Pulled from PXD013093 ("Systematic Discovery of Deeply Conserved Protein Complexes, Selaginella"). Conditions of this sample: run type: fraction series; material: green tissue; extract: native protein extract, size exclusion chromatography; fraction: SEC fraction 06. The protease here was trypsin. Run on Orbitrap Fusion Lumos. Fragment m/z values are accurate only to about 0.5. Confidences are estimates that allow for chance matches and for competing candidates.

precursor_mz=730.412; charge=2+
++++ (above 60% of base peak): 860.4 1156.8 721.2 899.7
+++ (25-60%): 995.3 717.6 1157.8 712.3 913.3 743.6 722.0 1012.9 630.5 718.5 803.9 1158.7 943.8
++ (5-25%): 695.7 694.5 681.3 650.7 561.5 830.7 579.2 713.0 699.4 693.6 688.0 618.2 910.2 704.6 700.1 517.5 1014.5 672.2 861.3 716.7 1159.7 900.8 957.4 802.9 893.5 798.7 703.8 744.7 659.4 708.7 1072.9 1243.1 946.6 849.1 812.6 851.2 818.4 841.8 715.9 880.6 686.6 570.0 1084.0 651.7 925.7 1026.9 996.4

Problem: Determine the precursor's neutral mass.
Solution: It is 1458.809 Da, since (m/z − 1.00728) × 2 gives that value.

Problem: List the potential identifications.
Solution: SAW(+31.99)ALGVLLEQLK, probability 90%

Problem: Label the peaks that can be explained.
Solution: 517.5 is y(4), 561.5 is b(5), 630.5 is y(5), 717.6 is b(7), 721.2 is parent-H2O^2, 743.6 is y(6), 744.7 is y(6) iso1, 812.6 is b(8)-H2O, 830.7 is b(8), 899.7 is y(8), 900.8 is y(8) iso1, 925.7 is b(9)-H2O, 943.8 is b(9), 1012.9 is y(9), 1072.9 is b(10), 1084.0 is y(10)

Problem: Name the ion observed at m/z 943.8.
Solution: You are looking at b(9) at m/z 943.8, which corresponds to the first 9 residues (SAWALGVLL), charge 1+.